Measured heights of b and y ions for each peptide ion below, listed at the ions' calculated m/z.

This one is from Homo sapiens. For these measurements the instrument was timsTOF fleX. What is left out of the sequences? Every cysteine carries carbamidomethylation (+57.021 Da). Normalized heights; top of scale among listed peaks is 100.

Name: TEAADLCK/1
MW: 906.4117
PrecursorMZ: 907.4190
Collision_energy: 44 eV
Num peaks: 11
302.135 40 b3
307.143 61 y2
373.172 24 b4
420.228 100 y3
488.199 48 b5
535.254 93 y4
601.283 50 b6
606.292 41 y5
677.329 43 y6
761.313 32 b7
806.371 21 y7

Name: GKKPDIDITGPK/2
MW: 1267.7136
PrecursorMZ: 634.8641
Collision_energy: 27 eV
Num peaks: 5
314.219 100 b3
402.235 18 y4
515.319 14 y5
754.409 16 b7
955.509 37 y9

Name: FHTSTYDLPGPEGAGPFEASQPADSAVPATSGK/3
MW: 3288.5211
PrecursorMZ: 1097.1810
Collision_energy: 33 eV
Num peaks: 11
463.251 74 y5
550.783 90 y12^2
560.304 83 y6
852.352 52 b7
908.939 100 y19^2
965.436 80 b8
1062.489 55 b9
1095.492 60 b21^2
1100.558 31 y12
1119.510 11 b10
1163.053 77 y25^2